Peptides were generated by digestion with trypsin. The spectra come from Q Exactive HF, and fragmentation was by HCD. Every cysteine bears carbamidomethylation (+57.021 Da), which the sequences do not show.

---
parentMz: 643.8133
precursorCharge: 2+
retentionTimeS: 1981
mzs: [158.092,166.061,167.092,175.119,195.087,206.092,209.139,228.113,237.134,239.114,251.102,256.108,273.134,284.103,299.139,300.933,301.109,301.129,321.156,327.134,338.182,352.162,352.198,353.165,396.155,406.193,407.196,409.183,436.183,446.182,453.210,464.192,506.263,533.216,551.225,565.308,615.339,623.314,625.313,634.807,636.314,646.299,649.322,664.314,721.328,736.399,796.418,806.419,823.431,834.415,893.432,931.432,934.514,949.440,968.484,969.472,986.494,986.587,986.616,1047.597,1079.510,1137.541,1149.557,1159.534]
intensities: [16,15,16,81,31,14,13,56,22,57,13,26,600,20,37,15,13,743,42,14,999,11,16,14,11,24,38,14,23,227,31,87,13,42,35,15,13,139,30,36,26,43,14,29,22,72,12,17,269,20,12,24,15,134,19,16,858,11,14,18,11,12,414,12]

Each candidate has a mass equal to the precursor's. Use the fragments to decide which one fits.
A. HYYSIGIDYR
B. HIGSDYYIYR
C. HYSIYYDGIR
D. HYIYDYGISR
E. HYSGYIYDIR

Answer: A
Count of matched b and y ions: 15 for A, 4 for B, 6 for C, 4 for D and 5 for E.

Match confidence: high
Assignments: y2 at 338.182; y8 at 986.494; b2 at 301.129; a2 at 273.134; y9 at 1149.557; y7 at 823.431; b3-H2O at 446.182; y5 at 623.314; b8 at 949.440; b3 at 464.192; y1 at 175.119; y6 at 736.399; b5-H2O at 646.299; b4-H2O at 533.216; y2-NH3 at 321.156; int YY-CO at 299.139; prec-H2O(2+) at 634.807; b4 at 551.225; y3 at 453.210; b5 at 664.314; a5 at 636.314; b8-H2O at 931.432; y3-NH3 at 436.183; b6 at 721.328; b7 at 834.415; y8-H2O at 968.484; a7 at 806.419; y8-NH3 at 969.472; y1-NH3 at 158.092; int YY at 327.134; int YS at 251.102; b6-H2O(2+) at 352.162